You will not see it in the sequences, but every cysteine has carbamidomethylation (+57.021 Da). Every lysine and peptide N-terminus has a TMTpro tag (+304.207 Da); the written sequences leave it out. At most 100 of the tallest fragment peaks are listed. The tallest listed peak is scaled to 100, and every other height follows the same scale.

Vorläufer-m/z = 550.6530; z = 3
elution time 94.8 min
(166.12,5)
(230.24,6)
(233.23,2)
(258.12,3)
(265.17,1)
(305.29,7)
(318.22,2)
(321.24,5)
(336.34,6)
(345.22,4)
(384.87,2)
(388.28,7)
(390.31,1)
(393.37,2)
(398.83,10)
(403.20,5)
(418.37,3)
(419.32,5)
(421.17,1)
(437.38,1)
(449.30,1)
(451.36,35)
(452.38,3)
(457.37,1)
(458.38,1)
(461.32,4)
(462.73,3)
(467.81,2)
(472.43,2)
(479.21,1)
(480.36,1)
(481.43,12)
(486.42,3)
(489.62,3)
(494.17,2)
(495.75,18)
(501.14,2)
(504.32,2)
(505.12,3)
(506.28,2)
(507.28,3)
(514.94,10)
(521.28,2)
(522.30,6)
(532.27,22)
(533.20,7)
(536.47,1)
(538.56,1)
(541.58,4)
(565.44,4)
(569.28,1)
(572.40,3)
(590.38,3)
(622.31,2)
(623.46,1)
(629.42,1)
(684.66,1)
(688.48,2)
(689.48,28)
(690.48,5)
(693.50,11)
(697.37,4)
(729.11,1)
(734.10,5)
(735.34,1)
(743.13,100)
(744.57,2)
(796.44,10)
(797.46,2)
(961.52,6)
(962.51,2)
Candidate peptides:
1. ALTVPELTQQVF (90%)
Mods: only the fixed ones
Molecular formula: C70[13C]7H125N15[15N]2O22
Theoretical neutral mass: 1648.9361 Da
Mass error: +0.7 ppm
Share of listed intensity explained: 43%
Bonds covered: 7 of 11
From protein: Tubulin beta chain (TUBB, P07437)
Measured neutral mass: 1648.937 Da
Residues the ladder does not order: A1-T3, P5-L7
Peaks accounted for:
b11 2+: 743.13
b4: 689.48
b10 2+: 693.50
b7 2+: 514.94
y8: 961.52
y1: 166.12
b4 M+1: 690.48
a2: 461.32
b8 2+: 565.44
b3: 590.38
y5: 622.31
y8 M+1: 962.51
y3: 393.37
y4: 521.28
y5 M+1: 623.46

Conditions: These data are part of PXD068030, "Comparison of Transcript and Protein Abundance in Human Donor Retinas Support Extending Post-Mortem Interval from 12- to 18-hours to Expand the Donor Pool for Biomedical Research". The material is from Homo sapiens. Conditions of this sample: material: retina (macular punch inferior to fovea); mixed in multiplex: post-mortem interval 12 h and 18 h, 7 donors; fraction: high pH fraction 27% acetonitrile. The digesting enzyme was trypsin. Fragmentation: CID; instrument: Orbitrap Eclipse. Fragment tolerance: 0.5 m/z.